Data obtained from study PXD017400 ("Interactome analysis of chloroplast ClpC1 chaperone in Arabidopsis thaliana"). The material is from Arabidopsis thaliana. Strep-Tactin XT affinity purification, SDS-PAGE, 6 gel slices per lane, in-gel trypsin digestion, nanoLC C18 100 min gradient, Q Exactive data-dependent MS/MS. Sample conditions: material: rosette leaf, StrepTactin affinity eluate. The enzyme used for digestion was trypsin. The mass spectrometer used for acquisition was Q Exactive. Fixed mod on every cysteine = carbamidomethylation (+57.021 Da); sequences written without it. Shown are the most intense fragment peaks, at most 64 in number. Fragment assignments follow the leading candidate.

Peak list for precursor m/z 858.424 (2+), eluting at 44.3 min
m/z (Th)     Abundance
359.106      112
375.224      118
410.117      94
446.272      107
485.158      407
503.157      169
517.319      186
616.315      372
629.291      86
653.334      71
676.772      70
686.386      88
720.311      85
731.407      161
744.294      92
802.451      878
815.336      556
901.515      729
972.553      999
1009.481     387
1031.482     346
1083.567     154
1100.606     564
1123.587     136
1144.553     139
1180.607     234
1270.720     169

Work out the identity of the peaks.
972.55 -> y10, 802.45 -> y8, 901.52 -> y9, 1100.61 -> y11, 815.34 -> b8, 517.32 -> y5, 503.16 -> b5, 1270.72 -> y13, 731.41 -> y7, 1083.57 -> y11-NH3, 359.11 -> b3, 446.27 -> y4, 744.29 -> b7

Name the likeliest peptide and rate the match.
(-17.03)-QCSSGLQAVADVAASIR
Conf.: secure, 99%
Alternatives: none found

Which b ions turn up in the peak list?
b3, b5, b7 and b8.